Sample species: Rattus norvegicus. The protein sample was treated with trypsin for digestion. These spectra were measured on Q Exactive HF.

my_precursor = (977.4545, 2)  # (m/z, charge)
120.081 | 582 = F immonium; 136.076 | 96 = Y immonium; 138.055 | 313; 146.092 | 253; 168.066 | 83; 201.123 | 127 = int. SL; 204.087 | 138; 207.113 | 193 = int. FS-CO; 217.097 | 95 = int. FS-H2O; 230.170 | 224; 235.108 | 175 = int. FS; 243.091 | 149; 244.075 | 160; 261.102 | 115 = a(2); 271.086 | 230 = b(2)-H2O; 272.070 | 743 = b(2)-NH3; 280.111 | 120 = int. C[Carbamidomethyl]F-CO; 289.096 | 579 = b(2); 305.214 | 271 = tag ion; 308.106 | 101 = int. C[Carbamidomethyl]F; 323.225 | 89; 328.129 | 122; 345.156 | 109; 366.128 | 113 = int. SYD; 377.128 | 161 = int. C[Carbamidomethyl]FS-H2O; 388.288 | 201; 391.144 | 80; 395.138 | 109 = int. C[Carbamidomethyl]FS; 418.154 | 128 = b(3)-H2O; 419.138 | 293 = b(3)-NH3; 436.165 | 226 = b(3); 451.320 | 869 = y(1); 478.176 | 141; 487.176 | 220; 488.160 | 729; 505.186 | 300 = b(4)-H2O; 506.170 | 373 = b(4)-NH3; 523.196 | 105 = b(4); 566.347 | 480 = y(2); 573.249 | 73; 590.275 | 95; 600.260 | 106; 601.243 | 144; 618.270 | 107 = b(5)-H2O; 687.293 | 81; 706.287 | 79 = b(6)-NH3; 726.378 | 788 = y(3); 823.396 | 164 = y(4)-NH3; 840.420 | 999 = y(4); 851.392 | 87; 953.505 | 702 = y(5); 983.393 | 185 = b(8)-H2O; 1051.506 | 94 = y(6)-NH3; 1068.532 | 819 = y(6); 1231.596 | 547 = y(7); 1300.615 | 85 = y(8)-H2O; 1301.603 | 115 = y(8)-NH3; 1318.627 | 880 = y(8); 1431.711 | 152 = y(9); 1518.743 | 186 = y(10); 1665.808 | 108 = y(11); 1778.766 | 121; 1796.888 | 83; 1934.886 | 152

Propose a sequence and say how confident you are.
  QC[Carbamidomethyl]FSLSYDLNC[Carbamidomethyl]DK[TMTpro] - 0.99

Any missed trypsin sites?
Zero.

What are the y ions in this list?
y1, y2, y3, y4, y5, y6, y7, y8, y9, y10 and y11.